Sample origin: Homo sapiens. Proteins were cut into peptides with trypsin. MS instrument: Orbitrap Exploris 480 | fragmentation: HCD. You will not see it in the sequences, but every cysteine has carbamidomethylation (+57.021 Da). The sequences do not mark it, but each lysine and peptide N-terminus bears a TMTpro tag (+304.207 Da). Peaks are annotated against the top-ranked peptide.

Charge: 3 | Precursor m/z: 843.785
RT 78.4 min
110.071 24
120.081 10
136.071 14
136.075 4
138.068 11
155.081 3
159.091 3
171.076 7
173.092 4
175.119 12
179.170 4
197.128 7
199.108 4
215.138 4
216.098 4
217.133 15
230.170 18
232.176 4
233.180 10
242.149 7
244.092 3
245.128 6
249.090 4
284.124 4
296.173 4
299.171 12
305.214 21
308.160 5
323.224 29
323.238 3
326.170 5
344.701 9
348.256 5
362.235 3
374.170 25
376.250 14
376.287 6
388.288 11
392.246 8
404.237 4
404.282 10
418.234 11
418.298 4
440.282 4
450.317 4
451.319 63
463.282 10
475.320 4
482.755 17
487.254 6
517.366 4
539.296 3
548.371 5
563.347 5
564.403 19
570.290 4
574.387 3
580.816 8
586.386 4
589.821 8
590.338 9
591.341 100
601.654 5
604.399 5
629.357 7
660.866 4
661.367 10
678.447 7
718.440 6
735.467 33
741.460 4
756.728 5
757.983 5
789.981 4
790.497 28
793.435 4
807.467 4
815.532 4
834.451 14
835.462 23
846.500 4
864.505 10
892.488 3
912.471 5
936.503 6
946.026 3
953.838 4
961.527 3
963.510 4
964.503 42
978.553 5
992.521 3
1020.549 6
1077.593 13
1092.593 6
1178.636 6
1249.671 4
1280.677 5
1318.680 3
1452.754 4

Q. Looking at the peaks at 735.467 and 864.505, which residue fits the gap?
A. Between the peaks lies a gap of 129.038, matching glutamate (E), for which the residue mass is 129.043.

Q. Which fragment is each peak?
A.
451.319,y1
564.403,y2
678.447,y3
735.467,y4
864.505,y5
978.553,y6
1092.593,y7
1280.677,y9
1452.754,y11
392.246,b1
463.282,b2
591.341,b3
835.462,b5
964.503,b6
1077.593,b7
1178.636,b8
1249.671,b9
718.440,y4-NH3
846.500,y5-H2O
961.527,y6-NH3
912.471,y14-H2O^2+
563.347,a3
807.467,a5
936.503,a6
155.081,internal TA-H2O
173.092,internal TA
197.128,internal IT-H2O
215.138,internal IT
216.098,internal TN
217.133,internal PF-CO
244.092,internal NE
245.128,internal PF
374.170,internal PFE
487.254,internal PFEI
120.081,F immonium
305.214,cleaved tag

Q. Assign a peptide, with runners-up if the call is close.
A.
- SAQPFEITASTNNEGNLK	0.99